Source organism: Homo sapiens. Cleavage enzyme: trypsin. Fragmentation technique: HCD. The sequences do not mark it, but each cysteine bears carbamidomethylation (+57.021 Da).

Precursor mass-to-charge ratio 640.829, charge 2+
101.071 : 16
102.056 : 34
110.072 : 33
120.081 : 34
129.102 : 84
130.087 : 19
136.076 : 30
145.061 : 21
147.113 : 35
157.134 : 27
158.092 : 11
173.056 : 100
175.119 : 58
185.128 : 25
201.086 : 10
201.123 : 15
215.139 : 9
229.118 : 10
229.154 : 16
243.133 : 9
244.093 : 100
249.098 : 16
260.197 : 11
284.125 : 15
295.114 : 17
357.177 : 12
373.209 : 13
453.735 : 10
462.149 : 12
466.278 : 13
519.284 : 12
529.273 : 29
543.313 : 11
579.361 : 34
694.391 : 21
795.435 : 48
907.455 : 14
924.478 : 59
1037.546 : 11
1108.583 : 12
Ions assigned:
* 175.119 = y1 +R
* 466.278 = y3 +YK
* 579.361 = y4 +L
* 694.391 = y5 +D
* 795.435 = y6 +T
* 924.478 = y7 +E
* 519.284 = y8++ +L
* 173.056 = b1 +[Carbamyl]-E
* 244.093 = b2 +A
* 357.177 = b3 +L
* 158.092 = y1-NH3
* 907.455 = y7-NH3
* 453.735 = y7-H2O++
* 145.061 = a1
* 157.134 = AL-CO internal
* 185.128 = AL internal
* 201.123 = DL-CO internal
* 215.139 = LE-CO internal
* 229.118 = DL internal
* 243.133 = LE internal
* 102.056 = imm(E)
* 136.076 = imm(Y)
Proposed peptide: [Carbamyl]-EALETDLYKR, confident
Explained intensity: 63%
Cleavages seen: 8 of 9
Protein match: DNA repair protein XRCC4 (XRCC4, Q13426)
Residues: 170-179
Taxon: Homo sapiens